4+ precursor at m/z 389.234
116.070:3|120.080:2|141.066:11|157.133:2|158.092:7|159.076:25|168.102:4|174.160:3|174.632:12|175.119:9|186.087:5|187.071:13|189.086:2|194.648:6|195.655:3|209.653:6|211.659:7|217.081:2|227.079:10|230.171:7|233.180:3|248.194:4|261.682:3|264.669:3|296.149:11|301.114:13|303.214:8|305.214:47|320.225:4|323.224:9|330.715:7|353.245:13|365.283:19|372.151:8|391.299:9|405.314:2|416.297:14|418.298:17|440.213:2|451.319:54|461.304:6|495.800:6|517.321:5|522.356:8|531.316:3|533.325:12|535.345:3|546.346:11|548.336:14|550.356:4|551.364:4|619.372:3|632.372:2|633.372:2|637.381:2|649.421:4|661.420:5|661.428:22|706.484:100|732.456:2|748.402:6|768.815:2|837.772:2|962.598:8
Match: GENALK(+304.21)DAK(+304.21) [high, 99%]
Formula: C55[13C]14H118N14[15N]4O21 | Matched intensity: 30% | Bonds covered: 7 of 8 | Observed mass: 1552.907 Da | Order not shown by the fragments: G1-E2
Assigned peaks:
* 451.319 = y(1) +K(+304.21)
* 522.356 = y(2) +A
* 261.682 = y(2)²⁺
* 637.381 = y(3) +D
* 535.345 = y(4)²⁺ +K(+304.21)
* 187.071 = b(2) +GE
* 301.114 = b(3) +N
* 372.151 = b(4) +A
* 619.372 = y(3)-H2O
* 159.076 = a(2)
* 661.420 = int. LK(+304.21)D
* 732.456 = int. ALK(+304.21)D
* 305.214 = intact tag

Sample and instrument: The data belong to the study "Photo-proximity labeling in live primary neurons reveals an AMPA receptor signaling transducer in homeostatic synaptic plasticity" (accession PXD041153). Sample species: Rattus norvegicus. Experimental condition: material: primary neurons. Enzyme: trypsin. The mass spectrometer used for acquisition was Orbitrap Exploris 480. The software merged each recognised isotope cluster into one peak at charge 1.